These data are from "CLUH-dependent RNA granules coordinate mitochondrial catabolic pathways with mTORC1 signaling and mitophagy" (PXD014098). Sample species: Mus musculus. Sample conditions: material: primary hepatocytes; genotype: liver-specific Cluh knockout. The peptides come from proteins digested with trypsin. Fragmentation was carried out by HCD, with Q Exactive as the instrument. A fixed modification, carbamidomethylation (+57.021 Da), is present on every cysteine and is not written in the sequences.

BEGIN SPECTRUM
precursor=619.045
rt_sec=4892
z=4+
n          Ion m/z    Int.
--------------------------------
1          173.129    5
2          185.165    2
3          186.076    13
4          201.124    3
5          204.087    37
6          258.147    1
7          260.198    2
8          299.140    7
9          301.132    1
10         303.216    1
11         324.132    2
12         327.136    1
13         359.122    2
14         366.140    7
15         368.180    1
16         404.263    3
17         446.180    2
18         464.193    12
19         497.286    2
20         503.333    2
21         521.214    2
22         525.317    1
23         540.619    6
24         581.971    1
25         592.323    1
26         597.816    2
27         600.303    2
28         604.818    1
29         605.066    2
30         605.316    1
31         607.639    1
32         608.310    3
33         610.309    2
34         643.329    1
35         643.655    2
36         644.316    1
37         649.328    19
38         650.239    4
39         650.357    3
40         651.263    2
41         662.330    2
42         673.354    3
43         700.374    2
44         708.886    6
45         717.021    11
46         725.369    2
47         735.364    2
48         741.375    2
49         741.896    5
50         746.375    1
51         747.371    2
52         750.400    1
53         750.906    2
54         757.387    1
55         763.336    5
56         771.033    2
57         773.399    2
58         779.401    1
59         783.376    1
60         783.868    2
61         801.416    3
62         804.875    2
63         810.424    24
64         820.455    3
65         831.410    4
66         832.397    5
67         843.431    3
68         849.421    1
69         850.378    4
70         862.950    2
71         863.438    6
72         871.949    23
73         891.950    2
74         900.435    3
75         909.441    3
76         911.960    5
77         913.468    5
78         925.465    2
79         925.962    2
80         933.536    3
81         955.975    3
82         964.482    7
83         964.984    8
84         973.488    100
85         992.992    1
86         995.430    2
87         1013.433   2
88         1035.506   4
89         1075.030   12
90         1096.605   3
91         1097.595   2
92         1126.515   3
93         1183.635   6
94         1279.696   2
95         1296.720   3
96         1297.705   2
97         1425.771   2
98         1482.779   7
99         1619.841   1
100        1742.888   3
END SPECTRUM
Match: YYHGELSYLN(HexNAc2Hex2)VTRK (confidence 90%)
Molecular formula: C108H165N23O43; Theoretical neutral mass: 2472.1432 Da; Order taken from the database: E5-L6, R13-K14
Fragment assignments: {"973.488": "Y1++", "204.087": "HexNAc oxonium", "871.949": "Y0++", "649.328": "Y1+++", "186.076": "HexNAc-H2O oxonium", "464.193": "b3+", "1075.030": "Y2++", "717.021": "Y2+++", "366.140": "HexHexNAc oxonium", "299.140": "a2+", "708.886": "y12++", "763.336": "b6+", "173.129": "LS-CO internal", "850.378": "b7+", "404.263": "y3+", "201.124": "LS internal", "1742.888": "Y0+", "1126.515": "b9+", "700.374": "y12-NH3++", "1013.433": "b8+", "995.430": "b8-H2O+", "446.180": "b3-H2O+", "503.333": "y4+", "1279.696": "y11+", "521.214": "b4+", "771.033": "Y3+++", "324.132": "HGE internal", "327.136": "b2+", "303.216": "y2+", "301.132": "YH internal"}